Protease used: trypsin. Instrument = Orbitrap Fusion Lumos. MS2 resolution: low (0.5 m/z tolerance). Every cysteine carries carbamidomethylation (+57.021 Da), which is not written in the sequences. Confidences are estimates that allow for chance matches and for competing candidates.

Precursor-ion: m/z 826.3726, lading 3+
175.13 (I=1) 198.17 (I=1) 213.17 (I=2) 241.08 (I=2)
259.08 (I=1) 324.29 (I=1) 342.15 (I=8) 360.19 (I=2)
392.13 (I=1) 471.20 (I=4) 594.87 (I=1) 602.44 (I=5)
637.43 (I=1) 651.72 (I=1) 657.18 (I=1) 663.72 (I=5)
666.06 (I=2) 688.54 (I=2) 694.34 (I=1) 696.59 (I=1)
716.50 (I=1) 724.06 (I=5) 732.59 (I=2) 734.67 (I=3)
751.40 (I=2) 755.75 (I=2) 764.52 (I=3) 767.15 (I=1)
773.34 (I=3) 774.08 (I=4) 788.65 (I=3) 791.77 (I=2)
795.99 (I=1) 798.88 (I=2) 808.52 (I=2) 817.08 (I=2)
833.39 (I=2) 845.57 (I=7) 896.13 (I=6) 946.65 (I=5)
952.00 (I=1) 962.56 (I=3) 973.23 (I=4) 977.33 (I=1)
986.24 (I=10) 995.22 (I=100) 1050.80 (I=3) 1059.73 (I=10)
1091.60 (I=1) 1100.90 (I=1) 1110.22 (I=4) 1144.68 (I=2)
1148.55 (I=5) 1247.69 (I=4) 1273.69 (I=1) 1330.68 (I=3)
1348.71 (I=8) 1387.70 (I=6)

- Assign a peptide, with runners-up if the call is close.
  (ac)-SETEPTTNEATSARDGADAATPSR
Probability correct: 99%

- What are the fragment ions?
  360.19,b3
471.20,b4-H2O
602.44,y6
724.06,y15++
817.08,b15++
896.13,y18++
946.65,y19++
986.24,y20-H2O++
995.22,y20++
1050.80,y21-H2O++
1059.73,y21++
1110.22,y22++

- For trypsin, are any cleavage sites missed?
  1 missed, following R14.

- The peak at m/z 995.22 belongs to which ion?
  m/z 995.22: y20++, the last 20 residues (PTTNEATSARDGADAATPSR), charge 2+.

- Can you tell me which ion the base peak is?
  The annotation at m/z 995.22 is y20++, which stands for the last 20 residues (PTTNEATSARDGADAATPSR), charge 2+.

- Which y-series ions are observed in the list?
  y6, y15, y18, y19, y20, y21 and y22.